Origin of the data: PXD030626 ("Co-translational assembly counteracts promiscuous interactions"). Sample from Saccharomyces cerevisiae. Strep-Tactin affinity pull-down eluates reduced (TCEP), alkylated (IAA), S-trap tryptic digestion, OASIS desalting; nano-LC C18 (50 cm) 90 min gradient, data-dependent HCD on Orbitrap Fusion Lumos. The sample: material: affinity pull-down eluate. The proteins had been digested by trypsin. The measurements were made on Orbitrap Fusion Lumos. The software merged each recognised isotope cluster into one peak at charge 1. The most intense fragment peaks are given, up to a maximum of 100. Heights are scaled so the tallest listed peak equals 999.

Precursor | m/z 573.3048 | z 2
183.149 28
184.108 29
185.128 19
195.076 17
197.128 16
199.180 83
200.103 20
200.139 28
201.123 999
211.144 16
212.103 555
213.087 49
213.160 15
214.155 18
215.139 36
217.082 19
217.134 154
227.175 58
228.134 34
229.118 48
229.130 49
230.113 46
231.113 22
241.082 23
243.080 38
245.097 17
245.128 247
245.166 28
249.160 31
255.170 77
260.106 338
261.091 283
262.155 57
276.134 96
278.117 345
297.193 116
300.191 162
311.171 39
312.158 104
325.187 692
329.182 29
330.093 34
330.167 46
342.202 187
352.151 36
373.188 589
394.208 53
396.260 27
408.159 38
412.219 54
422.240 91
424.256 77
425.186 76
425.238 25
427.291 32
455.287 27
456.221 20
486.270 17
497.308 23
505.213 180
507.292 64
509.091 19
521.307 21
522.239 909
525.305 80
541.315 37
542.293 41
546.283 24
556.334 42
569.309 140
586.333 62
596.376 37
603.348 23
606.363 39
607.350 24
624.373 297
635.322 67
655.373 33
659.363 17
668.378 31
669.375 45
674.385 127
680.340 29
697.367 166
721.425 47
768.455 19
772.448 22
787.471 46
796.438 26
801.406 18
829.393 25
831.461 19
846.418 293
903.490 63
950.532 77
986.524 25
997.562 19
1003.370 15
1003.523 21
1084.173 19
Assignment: SLVPNIPFQM
Match probability: 99%
PTMs: none
Chemical formula: C53H84N12O14S
Calculated mass: 1144.5951 Da
Share of listed intensity explained: 61%
Peptide ends: one end was not made by the enzyme
Fragment matches: 201.123 is b2, 522.239 is y4, 325.187 is internal-PNI, 373.188 is internal-PFQ, 278.117 is y2, 260.106 is y2-H2O, 624.373 is b6, 846.418 is y7, 261.091 is y2-NH3, 505.213 is y4-NH3, 697.367 is internal-PNIPFQ, 300.191 is b3, 569.309 is internal-PNIPF, 422.240 is internal-PNIP, 424.256 is internal-LVPN, 425.186 is y3, 635.322 is y5, 721.425 is b7, 311.171 is internal-VPN, 606.363 is b6-H2O, 408.159 is y3-NH3, 596.376 is a6, 829.393 is y7-NH3, 607.350 is b6-NH3, 486.270 is internal-IPFQ